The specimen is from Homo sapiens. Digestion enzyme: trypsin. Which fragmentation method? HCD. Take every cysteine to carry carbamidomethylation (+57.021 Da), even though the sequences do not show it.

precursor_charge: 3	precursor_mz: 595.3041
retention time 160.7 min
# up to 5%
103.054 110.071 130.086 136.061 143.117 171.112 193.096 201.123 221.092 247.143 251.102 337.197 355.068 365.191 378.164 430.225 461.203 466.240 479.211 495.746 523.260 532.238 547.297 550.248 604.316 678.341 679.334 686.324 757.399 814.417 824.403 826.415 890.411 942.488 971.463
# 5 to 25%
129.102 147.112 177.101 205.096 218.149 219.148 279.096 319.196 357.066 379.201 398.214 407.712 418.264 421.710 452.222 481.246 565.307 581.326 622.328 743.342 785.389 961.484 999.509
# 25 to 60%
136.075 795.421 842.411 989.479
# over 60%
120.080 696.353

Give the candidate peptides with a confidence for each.
VAGHSLGYGFVN(deam)YVTAK
Reliability: 99%
Runners-up: none in contention

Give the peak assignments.
110.071 Imm-H, 120.080 Imm-F, 129.102 y(1)-H2O, 130.086 y(1)-NH3, 136.075 Imm-Y, 143.117 a(2), 147.112 y(1), 171.112 b(2), 177.101 int GF-CO, 193.096 int GY-CO, 201.123 y(2)-NH3, 205.096 int GF, 218.149 y(2), 219.148 int FV-CO, 221.092 int GY, 247.143 int FV, 251.102 int N(deam)Y-CO, 279.096 int N(deam)Y, 319.196 y(3), 337.197 a(4), 365.191 b(4), 378.164 int VN(deam)Y, 398.214 y(7)++, 418.264 y(4), 421.710 b(9)++, 452.222 b(5), 479.211 int N(deam)YVT, 547.297 b(6)-H2O, 565.307 b(6), 581.326 y(5), 604.316 b(7)-H2O, 622.328 b(7), 678.341 y(6)-H2O, 696.353 y(6), 757.399 a(8), 785.389 b(8), 795.421 y(7), 814.417 a(9), 824.403 b(9)-H2O, 842.411 b(9), 942.488 y(8), 961.484 a(10), 971.463 b(10)-H2O, 989.479 b(10), 999.509 y(9)

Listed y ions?
y1, y2, y3, y4, y5, y6, y7, y8 and y9.